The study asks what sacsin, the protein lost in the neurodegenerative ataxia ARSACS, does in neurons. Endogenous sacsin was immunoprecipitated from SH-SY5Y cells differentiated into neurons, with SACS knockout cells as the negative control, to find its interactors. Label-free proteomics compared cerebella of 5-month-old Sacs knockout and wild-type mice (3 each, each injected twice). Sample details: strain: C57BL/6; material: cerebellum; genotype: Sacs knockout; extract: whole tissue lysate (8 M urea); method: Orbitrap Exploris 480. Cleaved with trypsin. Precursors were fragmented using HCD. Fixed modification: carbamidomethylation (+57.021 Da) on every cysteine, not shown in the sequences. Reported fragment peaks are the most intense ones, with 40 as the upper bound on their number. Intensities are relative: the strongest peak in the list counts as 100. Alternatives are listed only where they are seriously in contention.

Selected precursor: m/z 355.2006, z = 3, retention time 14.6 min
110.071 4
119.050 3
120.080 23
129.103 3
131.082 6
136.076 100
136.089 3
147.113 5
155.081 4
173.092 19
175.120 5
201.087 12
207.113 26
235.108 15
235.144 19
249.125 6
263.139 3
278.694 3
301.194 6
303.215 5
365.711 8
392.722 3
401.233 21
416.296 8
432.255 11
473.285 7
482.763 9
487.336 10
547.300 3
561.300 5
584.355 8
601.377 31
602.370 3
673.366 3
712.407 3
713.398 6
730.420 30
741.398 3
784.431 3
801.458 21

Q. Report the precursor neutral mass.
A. 1062.580 Da, found by subtracting 1.00728 from the m/z and multiplying the difference by 3.

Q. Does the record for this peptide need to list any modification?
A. No.

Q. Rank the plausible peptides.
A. VYAENAIRK (very high, 99%)

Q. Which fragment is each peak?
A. y1-H2O at 129.103 | imm. Y at 136.076 | y1 at 147.113 | internal-AE-CO at 173.092 | internal-AE at 201.087 | internal-YA-CO at 207.113 | internal-YA at 235.108 | a2 at 235.144 | b2 at 263.139 | y5^2 at 301.194 | y2 at 303.215 | y6^2 at 365.711 | y7-NH3^2 at 392.722 | y7^2 at 401.233 | y3 at 416.296 | y8^2 at 482.763 | y4 at 487.336 | y5-NH3 at 584.355 | y5 at 601.377 | y6-H2O at 712.407 | y6-NH3 at 713.398 | y6 at 730.420 | y7-NH3 at 784.431 | y7 at 801.458

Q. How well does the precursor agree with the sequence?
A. Against the calculated m/z of 355.2013, the error is -2.1 ppm.